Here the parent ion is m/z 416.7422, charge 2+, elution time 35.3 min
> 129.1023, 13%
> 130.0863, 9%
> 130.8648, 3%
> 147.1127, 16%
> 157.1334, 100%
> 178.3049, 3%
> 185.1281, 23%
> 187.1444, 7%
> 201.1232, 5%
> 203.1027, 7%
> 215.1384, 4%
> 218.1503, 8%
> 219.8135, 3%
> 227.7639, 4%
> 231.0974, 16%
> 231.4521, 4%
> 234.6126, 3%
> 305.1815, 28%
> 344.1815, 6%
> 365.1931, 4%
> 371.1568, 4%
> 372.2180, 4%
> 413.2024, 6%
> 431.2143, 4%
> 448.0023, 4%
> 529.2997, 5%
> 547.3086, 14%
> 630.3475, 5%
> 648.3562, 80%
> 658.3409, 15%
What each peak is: 147.1127: y1 | 218.1503: y2 | 305.1815: y3 | 547.3086: y5 | 648.3562: y6 | 185.1281: b2 | 129.1023: y1-18 | 130.0863: y1-17 | 201.1232: y2-17 | 529.2997: y5-18 | 630.3475: y6-18 | 372.2180: y7-18^2+ | 157.1334: a2 | 187.1444: internal-LT-28 | 203.1027: internal-TE-28 | 215.1384: internal-LT | 231.0974: internal-TE | 344.1815: internal-LTE | 431.2143: internal-TEIS
Call: ALTEISAK
P(correct): 0.99
PTMs: none
Error: -0.4 ppm
Backbone bonds with an ion: 5 of 7
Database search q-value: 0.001
Protein match: Integrator complex subunit 7 (LOC113499914, A0A7E5W6S5)
Observed mass: 831.470 Da
Residues whose order the peaks leave open: A1-L2, E4-I5

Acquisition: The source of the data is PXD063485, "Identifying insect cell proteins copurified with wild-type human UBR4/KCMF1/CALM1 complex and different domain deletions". The sample derives from Trichoplusia ni. Conditions of this sample: strain: High Five cells; material: purified recombinant human UBR4/KCMF1/CALM1 complex with copurified insect proteins; extract: HisTrap affinity and size-exclusion purification. The protein sample was treated with trypsin for digestion. Run on Orbitrap Exploris 480, fragmented with HCD.